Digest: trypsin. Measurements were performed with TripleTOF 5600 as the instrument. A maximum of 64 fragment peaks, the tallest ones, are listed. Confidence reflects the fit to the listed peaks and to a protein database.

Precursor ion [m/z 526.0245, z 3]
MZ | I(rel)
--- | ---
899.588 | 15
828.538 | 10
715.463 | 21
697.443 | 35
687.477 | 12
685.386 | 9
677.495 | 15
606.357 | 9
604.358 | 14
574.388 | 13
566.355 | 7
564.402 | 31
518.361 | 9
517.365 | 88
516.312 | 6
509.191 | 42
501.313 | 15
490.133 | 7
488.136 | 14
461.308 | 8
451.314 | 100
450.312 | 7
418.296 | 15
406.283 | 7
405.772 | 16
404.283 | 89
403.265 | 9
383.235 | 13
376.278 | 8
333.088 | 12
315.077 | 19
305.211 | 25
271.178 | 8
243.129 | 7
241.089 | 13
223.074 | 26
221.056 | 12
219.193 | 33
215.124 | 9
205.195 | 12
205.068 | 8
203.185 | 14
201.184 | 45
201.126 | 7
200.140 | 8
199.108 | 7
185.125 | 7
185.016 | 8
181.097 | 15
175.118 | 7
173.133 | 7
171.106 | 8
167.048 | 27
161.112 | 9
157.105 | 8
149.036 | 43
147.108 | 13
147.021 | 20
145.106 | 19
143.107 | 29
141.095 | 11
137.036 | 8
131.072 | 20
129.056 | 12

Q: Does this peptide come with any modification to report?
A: Yes; an iTRAQ 8-plex tag on the N-terminus and an iTRAQ 8-plex tag on K9.

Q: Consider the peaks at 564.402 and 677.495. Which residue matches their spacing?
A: The step is 113.093; leucine or isoleucine (L/I) has residue mass 113.084 and matches it.

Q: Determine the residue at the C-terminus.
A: The residue is lysine (K).

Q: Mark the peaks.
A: 451.314 -> y1, 564.402 -> y2, 677.495 -> y3, 404.283 -> b1, 517.365 -> b2, 715.463 -> b4, 828.538 -> b5, 899.588 -> b6, 697.443 -> b4-18, 305.211 -> tag ion

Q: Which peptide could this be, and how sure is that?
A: [iTRAQ8plex]-VIPTLALLK[iTRAQ8plex], confident

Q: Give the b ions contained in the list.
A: b1, b2, b4, b5 and b6.

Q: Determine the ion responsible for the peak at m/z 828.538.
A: The identity of the m/z 828.538 peak is b5: the first 5 residues (VIPTL), charge 1+.

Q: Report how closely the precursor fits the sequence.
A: Calc. m/z 526.0268, error -4.3 ppm.

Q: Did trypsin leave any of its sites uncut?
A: Missed cleavages: none.